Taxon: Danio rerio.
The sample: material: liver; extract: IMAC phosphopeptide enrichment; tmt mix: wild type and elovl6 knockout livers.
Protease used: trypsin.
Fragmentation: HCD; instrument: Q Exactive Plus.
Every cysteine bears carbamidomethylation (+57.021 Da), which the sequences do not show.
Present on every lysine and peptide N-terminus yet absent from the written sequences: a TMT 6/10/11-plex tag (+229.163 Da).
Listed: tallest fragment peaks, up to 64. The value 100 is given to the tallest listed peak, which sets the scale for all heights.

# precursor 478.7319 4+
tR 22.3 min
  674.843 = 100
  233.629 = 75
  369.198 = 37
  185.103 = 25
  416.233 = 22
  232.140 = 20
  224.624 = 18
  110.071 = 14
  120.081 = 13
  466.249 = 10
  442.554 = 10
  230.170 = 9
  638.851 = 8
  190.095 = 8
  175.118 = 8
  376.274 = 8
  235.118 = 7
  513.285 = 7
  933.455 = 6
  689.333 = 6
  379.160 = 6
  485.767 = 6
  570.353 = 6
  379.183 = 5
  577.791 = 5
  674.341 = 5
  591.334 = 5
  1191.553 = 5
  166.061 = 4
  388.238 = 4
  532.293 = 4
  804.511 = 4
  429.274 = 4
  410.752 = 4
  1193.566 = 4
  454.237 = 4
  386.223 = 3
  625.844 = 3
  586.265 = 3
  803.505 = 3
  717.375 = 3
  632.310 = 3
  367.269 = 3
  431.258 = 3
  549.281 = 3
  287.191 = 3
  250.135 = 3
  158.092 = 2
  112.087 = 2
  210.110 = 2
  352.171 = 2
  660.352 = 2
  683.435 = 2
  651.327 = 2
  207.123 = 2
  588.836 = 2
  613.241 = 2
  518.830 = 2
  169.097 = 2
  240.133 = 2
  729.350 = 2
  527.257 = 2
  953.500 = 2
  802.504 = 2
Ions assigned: y1 = 175.118 | y2 = 232.140 | y3 = 369.198 | y3++ = 185.103 | y4 = 466.249 | y4++ = 233.629 | b1 = 287.191 | b2 = 416.233 | b3 = 513.285 | b4 = 660.352 | b5 = 717.375 | b7++ = 485.767 | y1-NH3 = 158.092 | y3-NH3 = 352.171 | y10-H3PO4++ = 549.281 | y11-H3PO4++ = 577.791 | y12-H3PO4++ = 651.327 | b7-NH3 = 953.500 | b11-H3PO4++ = 674.843 | a2 = 388.238 | precursor-H3PO4++++ = 454.237 | internal PH-CO = 207.123 | internal PH = 235.118 | Imm-H = 110.071 | Imm-R-NH3 = 112.087 | Imm-F = 120.081 | cleaved tag = 230.170
ID: GEPFGPRPPS[Phospho]DPHGR
Assignment confidence: near certain
Calculated monoisotopic mass: 1910.8992 Da
Mass error: -0.3 ppm
Explained intensity: 70%
Cleavages seen: 10 of 14
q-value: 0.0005
Source protein: Transport and Golgi organization protein 1 homolog (mia3, F1R5N2)
Neutral mass: 1910.898 Da
Order not fixed by the main ion series: P6-R7, P8-D11